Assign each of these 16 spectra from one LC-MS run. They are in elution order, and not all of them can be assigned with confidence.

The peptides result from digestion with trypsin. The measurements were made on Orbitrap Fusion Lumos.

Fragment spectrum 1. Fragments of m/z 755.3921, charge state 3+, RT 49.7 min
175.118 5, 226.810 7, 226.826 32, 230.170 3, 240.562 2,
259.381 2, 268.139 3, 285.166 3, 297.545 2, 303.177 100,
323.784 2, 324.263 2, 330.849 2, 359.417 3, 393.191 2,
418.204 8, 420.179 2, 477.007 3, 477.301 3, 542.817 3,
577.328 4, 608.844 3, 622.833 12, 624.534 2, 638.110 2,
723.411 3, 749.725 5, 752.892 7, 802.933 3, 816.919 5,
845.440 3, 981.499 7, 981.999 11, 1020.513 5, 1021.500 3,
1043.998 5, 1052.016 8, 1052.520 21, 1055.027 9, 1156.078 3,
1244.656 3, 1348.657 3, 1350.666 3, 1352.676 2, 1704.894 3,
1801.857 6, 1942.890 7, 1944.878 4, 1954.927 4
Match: (+304.21)-SK(+304.21)EMC(+57.02)PYQTLN(+0.98)QR
Conf.: 99%
Chemical formula: C84[13C]14H160N22[15N]4O30S2 | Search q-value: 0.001 | Observed mass: 2263.154 Da | Residues the ladder does not order: S1-E3, P6-Y7, T9-L10
Fragment matches: y2 303.177; b5²⁺ 622.833; b11²⁺ iso1 981.999; y3 418.204; b11²⁺ 981.499; b7²⁺ 752.892; y8 1020.513; b8²⁺ 816.919; y1 175.118; b3²⁺ 477.301; y2-H2O 285.166; b5 1244.656; b4²⁺ 542.817

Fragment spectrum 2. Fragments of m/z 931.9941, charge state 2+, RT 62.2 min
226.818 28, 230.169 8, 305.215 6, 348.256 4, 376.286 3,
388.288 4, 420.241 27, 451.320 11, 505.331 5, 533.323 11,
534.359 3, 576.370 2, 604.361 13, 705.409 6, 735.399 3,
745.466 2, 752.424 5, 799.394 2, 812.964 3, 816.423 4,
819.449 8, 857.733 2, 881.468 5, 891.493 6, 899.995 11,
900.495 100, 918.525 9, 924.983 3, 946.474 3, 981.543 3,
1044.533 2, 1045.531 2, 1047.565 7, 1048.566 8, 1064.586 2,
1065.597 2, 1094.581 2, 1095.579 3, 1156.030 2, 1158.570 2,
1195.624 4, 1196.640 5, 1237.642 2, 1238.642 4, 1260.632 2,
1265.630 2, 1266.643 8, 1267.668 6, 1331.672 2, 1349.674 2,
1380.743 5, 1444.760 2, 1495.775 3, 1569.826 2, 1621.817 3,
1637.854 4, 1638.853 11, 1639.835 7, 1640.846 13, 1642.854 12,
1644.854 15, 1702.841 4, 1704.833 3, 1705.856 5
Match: (+304.21)-DIATNVEW(+31.99)M(+15.99)K(+304.21)
Conf.: 90%
Chemical formula: C69[13C]14H133N15[15N]4O26S | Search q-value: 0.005 | Observed mass: 1861.974 Da | Residues the ladder does not order: none
Fragment matches: b1 420.241; b3 604.361; precursor-CH4SO²⁺ 899.995; y1 451.320; b2 533.323; b6 918.525; b5 819.449; b7 iso1 1048.566; b7 1047.565; b4 705.409; intact tag 305.215; y3-CH4SO 752.424; y4-CH4SO 881.468; a2 505.331; y7-CH4SO 1195.624; y3 816.423; y2-CH4SO 534.359; y6-CH4SO 1094.581; y6 1158.570; y3-NH3 799.394; a8 1237.642; b8 1265.630; y5 iso1 1045.531; y5 1044.533; a3 576.370

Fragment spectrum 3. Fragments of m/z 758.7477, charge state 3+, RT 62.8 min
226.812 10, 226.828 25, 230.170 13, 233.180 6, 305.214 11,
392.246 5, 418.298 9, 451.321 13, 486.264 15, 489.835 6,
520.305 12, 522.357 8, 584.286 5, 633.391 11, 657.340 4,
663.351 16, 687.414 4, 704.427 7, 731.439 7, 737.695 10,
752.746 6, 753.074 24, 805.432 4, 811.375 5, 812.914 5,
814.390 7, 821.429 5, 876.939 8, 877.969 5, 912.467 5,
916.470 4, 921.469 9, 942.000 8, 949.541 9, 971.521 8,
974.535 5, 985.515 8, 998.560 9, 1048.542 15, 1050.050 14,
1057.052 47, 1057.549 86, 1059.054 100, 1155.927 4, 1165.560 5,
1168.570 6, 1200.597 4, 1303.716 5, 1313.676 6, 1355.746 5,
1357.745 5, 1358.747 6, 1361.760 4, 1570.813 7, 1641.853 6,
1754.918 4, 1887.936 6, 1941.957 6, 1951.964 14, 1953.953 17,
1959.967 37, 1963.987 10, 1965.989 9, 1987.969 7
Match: none found
Observed mass: 2273.221 Da

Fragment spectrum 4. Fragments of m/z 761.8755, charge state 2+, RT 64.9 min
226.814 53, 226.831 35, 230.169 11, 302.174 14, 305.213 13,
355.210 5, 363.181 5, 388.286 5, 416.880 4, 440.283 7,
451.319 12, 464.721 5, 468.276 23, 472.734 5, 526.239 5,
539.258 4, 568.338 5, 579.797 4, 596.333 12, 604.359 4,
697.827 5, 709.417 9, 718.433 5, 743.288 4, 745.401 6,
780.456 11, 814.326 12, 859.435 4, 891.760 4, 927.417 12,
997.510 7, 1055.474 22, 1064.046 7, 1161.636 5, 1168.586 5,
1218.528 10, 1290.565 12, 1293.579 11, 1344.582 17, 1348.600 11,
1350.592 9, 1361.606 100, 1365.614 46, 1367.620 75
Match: (+304.21)-YQLANCYMGR
Conf.: 99%
Chemical formula: C60[13C]7H104N16[15N]2O18S2 | Observed mass: 1521.736 Da | Residues the ladder does not order: N5-C6, M8-R10
Fragment matches: b1 468.276; y9 1055.474; intact tag 305.213; y7 814.326; b2 596.333; y8 927.417; b4 780.456; b3 709.417; a1 440.283; b6 997.510; a2 568.338; y4 526.239; y3 363.181; y6 743.288

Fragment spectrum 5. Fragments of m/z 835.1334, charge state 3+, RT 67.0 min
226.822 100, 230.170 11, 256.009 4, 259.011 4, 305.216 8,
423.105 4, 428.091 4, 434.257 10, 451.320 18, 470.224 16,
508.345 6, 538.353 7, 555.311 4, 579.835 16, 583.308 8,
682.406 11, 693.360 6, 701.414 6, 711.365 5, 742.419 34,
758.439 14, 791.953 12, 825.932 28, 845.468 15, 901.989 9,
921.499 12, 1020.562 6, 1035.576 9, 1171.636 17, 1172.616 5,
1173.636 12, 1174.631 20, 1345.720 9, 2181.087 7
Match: (+304.21)-EYEK(+304.21)PLN(+0.98)VYGYSK(+304.21)
Conf.: 95%
Chemical formula: C98[13C]21H182N18[15N]6O33 | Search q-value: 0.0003 | Observed mass: 2502.378 Da | Residues the ladder does not order: Y2-K4, P5-N7
Fragment matches: b7²⁺ 742.419; y1 451.320; b4²⁺ 579.835; y4 758.439; y5 921.499; b8²⁺ 791.953; b1 434.257; y12²⁺ 1035.576; b10²⁺ 901.989; y9 1345.720; intact tag 305.216; y2 538.353; y3 701.414; y6 1020.562

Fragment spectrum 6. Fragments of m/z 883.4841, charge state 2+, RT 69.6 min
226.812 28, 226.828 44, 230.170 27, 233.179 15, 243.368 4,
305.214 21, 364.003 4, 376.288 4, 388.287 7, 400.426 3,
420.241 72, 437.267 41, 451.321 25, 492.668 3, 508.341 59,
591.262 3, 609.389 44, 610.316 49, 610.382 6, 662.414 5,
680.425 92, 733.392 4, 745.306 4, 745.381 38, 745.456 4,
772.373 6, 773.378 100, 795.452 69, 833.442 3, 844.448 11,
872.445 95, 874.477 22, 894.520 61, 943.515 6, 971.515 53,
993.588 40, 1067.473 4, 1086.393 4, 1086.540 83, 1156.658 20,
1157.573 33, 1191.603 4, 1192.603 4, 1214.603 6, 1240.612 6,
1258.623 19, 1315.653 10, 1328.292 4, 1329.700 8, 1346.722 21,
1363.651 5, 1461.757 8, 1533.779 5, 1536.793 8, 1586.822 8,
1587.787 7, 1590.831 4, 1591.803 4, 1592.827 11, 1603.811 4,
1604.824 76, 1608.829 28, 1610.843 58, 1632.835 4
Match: (+304.21)-DW(+3.99)YVVDATGK(+304.21)
Conf.: 90%
Chemical formula: C68[13C]14H126N14[15N]4O24 | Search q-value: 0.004 | Observed mass: 1764.954 Da | Residues the ladder does not order: none
Fragment matches: b3 773.378; b4 872.445; y4 680.425; b6 1086.540; b1 420.241; y5 795.452; y6 894.520; y2 508.341; b5 971.515; b2 610.316; y3 609.389; y7 993.588; a3 745.381; b7 1157.573; y1 451.321; precursor-H2O²⁺ 874.477; y9 1346.722; intact tag 305.214; y8 1156.658; b8 1258.623; a4 844.448; b9 1315.653; y9-NH3 1329.700; a5 943.515; b8-H2O 1240.612; y4-H2O 662.414

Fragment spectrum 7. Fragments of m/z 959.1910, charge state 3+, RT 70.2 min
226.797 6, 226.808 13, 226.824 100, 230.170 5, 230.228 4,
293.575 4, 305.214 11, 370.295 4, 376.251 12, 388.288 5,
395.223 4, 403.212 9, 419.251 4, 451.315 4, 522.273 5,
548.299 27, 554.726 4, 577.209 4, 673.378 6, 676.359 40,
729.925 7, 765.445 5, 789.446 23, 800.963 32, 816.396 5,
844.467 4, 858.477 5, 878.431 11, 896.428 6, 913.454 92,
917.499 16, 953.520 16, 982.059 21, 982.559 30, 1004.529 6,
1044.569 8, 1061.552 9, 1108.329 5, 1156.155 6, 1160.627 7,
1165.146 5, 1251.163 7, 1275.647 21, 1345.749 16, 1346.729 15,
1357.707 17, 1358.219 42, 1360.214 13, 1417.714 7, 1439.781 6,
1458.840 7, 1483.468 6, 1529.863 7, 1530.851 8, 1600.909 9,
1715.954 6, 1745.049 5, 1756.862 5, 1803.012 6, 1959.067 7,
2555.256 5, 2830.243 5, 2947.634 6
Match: (+304.21)-AGDQIQSGVDAAIK(+304.21)PGNT(+27.99)LPMR
Conf.: 85%
Chemical formula: C111[13C]14H209N31[15N]4O39S | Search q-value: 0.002 | Observed mass: 2874.551 Da | Residues the ladder does not order: G2-D3, G16-L19, P20-R22
Fragment matches: y8 913.454; b4 676.359; y12²⁺ 800.963; b14²⁺ iso1 982.559; b3 548.299; b5 789.446; b10 1275.647; b14²⁺ 982.059; precursor-NH3³⁺ 953.520; b6 917.499; y9 1345.749; b1 376.251; intact tag 305.214; y12 1600.909; b8 1061.552; y3 403.212; y10 1458.840; y10²⁺ 729.925; b9 1160.627; y11 1529.863; y16 1959.067; b12 1417.714; y9²⁺ 673.378; y13 1715.954; b7 1004.529; y8-NH3 896.428; y11²⁺ 765.445; y7 816.396; y13²⁺ 858.477

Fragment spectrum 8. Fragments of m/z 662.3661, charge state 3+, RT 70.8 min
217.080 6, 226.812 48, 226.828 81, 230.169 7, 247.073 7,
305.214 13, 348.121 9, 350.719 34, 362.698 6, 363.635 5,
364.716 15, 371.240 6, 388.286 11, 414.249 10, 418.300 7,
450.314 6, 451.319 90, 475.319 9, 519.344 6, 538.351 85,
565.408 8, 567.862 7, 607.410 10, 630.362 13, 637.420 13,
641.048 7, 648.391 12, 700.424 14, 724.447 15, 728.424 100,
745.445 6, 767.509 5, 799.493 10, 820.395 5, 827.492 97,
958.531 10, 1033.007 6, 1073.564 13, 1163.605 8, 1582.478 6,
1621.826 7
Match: (+304.21)-GLD(-18.01)GVVMDTSSVSK(+304.21)
Conf.: 85%
Chemical formula: C73[13C]14H147N17[15N]4O28S | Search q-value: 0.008 | Observed mass: 1984.076 Da | Residues the ladder does not order: G1-L2, D3-V5, T9-S10
Fragment matches: b5 728.424; b6 827.492; y1 451.319; y2 538.351; y4 724.447; intact tag 305.214; y3 637.420; b8 1073.564; b7 958.531; a6 799.493; internal MDT 348.121; b2 475.319; internal MD 247.073; internal DT 217.080

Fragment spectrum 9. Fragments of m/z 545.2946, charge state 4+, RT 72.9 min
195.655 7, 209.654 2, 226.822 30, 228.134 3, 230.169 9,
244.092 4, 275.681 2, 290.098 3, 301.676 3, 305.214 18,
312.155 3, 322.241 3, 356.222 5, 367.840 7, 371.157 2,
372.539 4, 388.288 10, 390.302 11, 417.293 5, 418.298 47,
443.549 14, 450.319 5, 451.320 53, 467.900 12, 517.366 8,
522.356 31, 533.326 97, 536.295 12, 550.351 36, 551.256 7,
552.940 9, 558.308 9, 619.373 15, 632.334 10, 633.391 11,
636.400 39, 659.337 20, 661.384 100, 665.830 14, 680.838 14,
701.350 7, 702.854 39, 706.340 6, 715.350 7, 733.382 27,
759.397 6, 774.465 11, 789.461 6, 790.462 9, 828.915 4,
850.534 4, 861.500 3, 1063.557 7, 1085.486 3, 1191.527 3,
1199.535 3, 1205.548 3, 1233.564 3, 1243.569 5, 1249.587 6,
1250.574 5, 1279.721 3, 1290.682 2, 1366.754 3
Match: not identified
Observed mass: 2177.149 Da

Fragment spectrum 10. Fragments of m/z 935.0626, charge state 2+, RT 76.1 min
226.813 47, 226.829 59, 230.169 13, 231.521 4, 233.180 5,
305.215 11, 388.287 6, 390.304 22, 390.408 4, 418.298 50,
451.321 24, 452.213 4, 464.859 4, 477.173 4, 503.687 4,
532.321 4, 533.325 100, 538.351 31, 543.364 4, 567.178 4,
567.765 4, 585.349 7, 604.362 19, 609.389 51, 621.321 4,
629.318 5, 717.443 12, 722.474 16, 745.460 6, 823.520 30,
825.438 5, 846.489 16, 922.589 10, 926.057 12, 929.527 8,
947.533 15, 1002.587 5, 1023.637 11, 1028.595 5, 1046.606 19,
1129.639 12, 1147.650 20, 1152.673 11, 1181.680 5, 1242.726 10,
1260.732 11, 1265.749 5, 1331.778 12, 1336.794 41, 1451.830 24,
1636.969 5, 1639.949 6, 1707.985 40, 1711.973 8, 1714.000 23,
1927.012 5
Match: (+304.21)-IN(+0.98)ALETVTIASK(+304.21)
Conf.: 99%
Chemical formula: C71[13C]14H147N15[15N]4O26 | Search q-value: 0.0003 | Observed mass: 1868.111 Da | Residues the ladder does not order: none
Fragment matches: b2 533.325; y3 609.389; b1 418.298; y10 1336.794; y2 538.351; y5 823.520; y1 451.321; y11 1451.830; a1 390.304; b8 1147.650; b3 604.362; b7 1046.606; y4 722.474; b5 846.489; b6 947.533; precursor-H2O²⁺ 926.057; b4 717.443; b10 1331.778; b8-H2O 1129.639; y7 1023.637; b9 1260.732; intact tag 305.215; y8 1152.673; b9-H2O 1242.726; y6 922.589; b6-H2O 929.527; b7-H2O 1028.595; y9 1265.749

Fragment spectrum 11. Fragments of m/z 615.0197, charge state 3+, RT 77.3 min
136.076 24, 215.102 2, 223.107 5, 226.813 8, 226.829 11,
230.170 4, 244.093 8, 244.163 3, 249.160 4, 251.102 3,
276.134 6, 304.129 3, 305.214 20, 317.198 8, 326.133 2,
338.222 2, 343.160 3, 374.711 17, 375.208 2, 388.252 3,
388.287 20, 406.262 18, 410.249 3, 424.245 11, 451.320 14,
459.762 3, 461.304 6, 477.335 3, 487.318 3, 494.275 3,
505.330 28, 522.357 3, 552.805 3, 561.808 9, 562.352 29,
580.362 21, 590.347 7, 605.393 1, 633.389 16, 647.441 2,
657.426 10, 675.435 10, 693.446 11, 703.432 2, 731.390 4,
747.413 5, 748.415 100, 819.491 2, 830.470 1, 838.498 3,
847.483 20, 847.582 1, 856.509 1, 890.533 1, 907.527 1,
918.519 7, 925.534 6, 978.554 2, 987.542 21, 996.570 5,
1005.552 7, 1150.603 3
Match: (+304.21)-TVQDVAS(-18.01)YLEK(+304.21)
Conf.: 75%
Not ruled out: (+304.21)-TVQDVASYLE(-18.01)K(+304.21) (10%)
Observed mass: 1842.037 Da
Fragment matches (first sequence): b4 748.415; y2-H2O 562.352; b2 505.330; immonium Y 136.076; y2 580.362; b7 987.542; b5 847.483; intact tag 305.214; b1 406.262; b3 633.389; y1 451.320; y3 693.446; y3-H2O 675.435; internal QD 244.093; b6 918.519; y5 925.534; y6 996.570; b4-NH3 731.390; internal AS(-18.01)Y 304.129; internal VQD 343.160; y4-H2O 838.498; b2-H2O 487.318; a2 477.335; b8 1150.603; a5 819.491; internal DV 215.102; y3-H2O²⁺ 338.222; y6-H2O 978.554; y4 856.509; a3 605.393; y5-H2O 907.527

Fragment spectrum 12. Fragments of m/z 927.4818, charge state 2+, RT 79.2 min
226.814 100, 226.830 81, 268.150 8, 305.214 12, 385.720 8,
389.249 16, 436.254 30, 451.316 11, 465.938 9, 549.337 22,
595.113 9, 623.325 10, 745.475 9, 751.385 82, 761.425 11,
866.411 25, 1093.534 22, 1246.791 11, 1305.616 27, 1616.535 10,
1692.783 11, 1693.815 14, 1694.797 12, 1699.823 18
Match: (+304.21)-MLPDNIN(+0.98)QWYVR
Conf.: 95%
Chemical formula: C78[13C]7H129N19[15N]2O23S | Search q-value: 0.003 | Observed mass: 1852.949 Da | Residues the ladder does not order: P3-D4, N5-I6, W9-R12
Fragment matches: y5 751.385; b1 436.254; y10 1305.616; y6 866.411; b2 549.337; y8 1093.534; intact tag 305.214; y4 623.325

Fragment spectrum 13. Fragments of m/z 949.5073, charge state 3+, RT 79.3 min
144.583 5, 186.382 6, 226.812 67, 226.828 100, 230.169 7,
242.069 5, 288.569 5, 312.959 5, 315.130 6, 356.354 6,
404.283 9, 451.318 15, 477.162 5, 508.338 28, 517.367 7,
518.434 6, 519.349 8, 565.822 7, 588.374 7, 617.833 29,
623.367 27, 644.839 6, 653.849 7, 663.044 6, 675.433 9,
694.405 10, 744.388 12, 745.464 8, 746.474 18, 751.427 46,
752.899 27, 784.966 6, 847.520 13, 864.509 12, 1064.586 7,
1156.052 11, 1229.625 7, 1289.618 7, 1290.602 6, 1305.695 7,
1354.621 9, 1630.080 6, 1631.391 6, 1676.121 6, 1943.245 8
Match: (+304.21)-VIGTATSENGAQAISDYLGAN(+0.98)GK(+304.21)
Conf.: 99%
Chemical formula: C110[13C]14H202N28[15N]4O43 | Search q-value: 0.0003 | Observed mass: 2845.500 Da | Residues the ladder does not order: G3-T4, S7-A11, Q12-I14, S15-Y17
Fragment matches: y5 751.427; y2 508.338; y3 623.367; b5 746.474; y1 451.318; b6 847.520; y6 864.509; y4 694.405; b1 404.283; b4 675.433; b2 517.367; y9 1229.625; b11 1305.695

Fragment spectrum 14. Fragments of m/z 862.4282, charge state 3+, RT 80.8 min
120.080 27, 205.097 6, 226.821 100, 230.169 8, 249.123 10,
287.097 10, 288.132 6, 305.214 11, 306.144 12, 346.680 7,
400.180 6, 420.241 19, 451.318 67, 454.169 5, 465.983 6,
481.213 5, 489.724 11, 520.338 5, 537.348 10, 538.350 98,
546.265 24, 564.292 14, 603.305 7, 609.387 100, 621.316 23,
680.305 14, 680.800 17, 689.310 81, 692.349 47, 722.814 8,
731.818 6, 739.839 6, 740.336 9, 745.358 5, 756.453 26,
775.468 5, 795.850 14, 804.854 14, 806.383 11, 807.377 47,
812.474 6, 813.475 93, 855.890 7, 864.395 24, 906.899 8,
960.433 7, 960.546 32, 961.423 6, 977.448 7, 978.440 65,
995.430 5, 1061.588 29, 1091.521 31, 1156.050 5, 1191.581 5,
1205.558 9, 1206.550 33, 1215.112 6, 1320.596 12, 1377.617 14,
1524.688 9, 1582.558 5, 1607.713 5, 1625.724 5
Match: (+304.21)-N(+0.98)GSGADGNLDNGFTFGFASK(+304.21)
Conf.: 99%
Chemical formula: C101[13C]14H171N25[15N]4O38 | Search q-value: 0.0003 | Observed mass: 2584.263 Da | Residues the ladder does not order: G2-S3
Fragment matches: y3 609.387; y2 538.350; y5 813.475; y1 451.318; b8 978.440; b5 692.349; b6 807.377; b10 1206.550; y6 960.546; b9 1091.521; y7 1061.588; immonium F 120.080; y4 756.453; b7 864.395; b4 621.316; b1 420.241; b3 564.292; b12 1377.617; b11 1320.596; internal GFT 306.144; intact tag 305.214; internal FT 249.123; internal DGN 287.097; b13 1524.688; b8-H2O 960.433; b4-H2O 603.305; internal GF 205.097; internal GFT-H2O 288.132; internal DGNL 400.180; b8-NH3 961.423; b14-H2O 1607.713; b14 1625.724; y2-H2O 520.338

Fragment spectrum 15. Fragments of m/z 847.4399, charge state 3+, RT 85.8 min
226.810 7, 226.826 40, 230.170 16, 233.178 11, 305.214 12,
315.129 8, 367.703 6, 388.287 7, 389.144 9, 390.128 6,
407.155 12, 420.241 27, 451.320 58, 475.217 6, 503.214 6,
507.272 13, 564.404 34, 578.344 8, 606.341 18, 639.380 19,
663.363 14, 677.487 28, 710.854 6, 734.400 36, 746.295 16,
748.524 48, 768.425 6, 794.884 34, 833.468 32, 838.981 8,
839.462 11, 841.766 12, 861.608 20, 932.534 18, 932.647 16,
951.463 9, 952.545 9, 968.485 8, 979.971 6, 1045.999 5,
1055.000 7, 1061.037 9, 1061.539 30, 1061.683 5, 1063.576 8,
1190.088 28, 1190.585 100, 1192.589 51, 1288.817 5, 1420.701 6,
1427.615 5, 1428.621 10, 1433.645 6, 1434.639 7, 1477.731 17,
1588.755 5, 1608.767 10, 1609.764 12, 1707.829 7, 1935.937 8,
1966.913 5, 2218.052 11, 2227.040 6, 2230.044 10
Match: (+304.21)-DSVGAVVMGPYADLAEGMK(+304.21), carrying a sodium ion in place of a proton (+21.982 Da) at an undetermined site
Conf.: 90%
Observed mass: 2539.298 Da
Fragment matches: y1 451.320; b5 734.400; b6 833.468; b1 420.241; y3 639.380; b7 932.534; b3 606.341; y11 1477.731; b4 663.363; b2 507.272; y12 iso1 1609.764; intact tag 305.214; precursor-NH3³⁺ 841.766; y5 839.462; y12 1608.767; y6 952.545; y18²⁺ 1061.037; a3 578.344; b8 1063.576; y13 1707.829; y4 768.425; y10²⁺ 710.854; y10 1420.701; b13 1588.755

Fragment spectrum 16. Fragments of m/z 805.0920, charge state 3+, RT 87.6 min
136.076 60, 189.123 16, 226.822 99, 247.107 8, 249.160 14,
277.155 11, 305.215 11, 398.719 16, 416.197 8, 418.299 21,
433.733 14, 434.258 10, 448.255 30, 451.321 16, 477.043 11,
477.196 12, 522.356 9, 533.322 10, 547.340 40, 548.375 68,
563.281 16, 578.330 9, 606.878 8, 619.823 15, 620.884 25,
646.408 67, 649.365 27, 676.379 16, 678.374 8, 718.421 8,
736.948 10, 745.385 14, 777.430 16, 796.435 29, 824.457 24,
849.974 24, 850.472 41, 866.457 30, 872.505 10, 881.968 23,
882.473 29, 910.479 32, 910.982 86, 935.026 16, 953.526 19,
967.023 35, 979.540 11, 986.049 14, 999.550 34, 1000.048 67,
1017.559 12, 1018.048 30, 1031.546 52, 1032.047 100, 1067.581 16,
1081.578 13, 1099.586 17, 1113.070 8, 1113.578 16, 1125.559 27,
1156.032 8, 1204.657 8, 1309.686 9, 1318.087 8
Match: (+304.21)-IEVPEVLRPYM(+15.99)N(+0.98)GLEYIG
Conf.: 95%
Chemical formula: C104[13C]7H174N22[15N]2O33S | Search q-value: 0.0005 | Observed mass: 2412.254 Da | Residues the ladder does not order: P4-E5, V6-R8, P9-M11, I17-G18
Fragment matches: b15²⁺ iso1 1032.047; b3 646.408; immonium Y 136.076; b15²⁺ 1031.546; b2 547.340; b14²⁺ 967.023; b13²⁺ 910.479; b12²⁺ iso1 882.473; b8²⁺ 620.884; b11²⁺ 824.457; b12²⁺ 881.968; b1 418.299; b16²⁺ iso1 1113.578; y2 189.123; intact tag 305.215; b5 872.505; b16²⁺ 1113.070